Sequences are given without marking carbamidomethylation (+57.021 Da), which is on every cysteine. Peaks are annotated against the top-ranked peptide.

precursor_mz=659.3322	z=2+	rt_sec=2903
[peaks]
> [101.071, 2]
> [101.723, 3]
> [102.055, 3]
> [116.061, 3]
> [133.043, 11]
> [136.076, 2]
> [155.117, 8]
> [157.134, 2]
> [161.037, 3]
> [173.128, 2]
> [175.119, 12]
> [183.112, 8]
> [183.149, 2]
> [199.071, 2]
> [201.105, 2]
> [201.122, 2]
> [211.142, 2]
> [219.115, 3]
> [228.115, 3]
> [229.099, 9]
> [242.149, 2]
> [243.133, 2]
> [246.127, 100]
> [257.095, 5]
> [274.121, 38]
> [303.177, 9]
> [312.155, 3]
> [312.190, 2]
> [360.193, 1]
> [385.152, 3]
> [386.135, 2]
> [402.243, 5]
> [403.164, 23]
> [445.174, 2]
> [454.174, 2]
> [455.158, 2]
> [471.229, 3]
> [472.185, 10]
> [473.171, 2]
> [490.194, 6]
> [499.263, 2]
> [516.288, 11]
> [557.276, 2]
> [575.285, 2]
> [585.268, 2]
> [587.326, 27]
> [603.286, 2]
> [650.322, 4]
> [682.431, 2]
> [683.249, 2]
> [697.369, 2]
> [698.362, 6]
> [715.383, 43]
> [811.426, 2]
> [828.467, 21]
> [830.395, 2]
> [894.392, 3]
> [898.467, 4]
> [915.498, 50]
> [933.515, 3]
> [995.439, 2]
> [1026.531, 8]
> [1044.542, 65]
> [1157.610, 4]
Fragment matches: 175.119 (y1), 303.177 (y2), 402.243 (y3), 516.288 (y4), 587.326 (y5), 715.383 (y6), 828.467 (y7), 915.498 (y8), 1044.542 (y9), 274.121 (b2), 403.164 (b3), 490.194 (b4), 603.286 (b5), 499.263 (y4-NH3), 698.362 (y6-NH3), 898.467 (y8-NH3), 1026.531 (y9-H2O), 385.152 (b3-H2O), 472.185 (b4-H2O), 585.268 (b5-H2O), 133.043 (a1), 246.127 (a2), 575.285 (a5), 650.322 (precursor-H2O++), 173.128 (int. SL-CO), 183.112 (int. SL-H2O), 201.122 (int. SL), 242.149 (int. LQ), 243.133 (int. LE), 101.071 (Q immonium), 102.055 (E immonium)
Possible identities:
  CLESLQANVQR (99%)
PTMs: only the fixed ones; Formula: C53H92N18O19S; Explained intensity: 84%; Bonds covered: 9 of 10; Protein match: 60S ribosomal protein L13 (AXG93_891s1000, A0A176VM06); Protein positions: 105-115

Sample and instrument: In terms of species, the sample is from Marchantia polymorpha. Experimental condition: run type: fraction series; material: thallus with rhizoids; pooled conditions: Tak-1, Tak-2, Mpfer-1, Mpmri-1; extract: strong cation exchange fractionation; fraction: SCX fraction 5. The digest was prepared with trypsin. Instrument: Q Exactive Plus, HCD.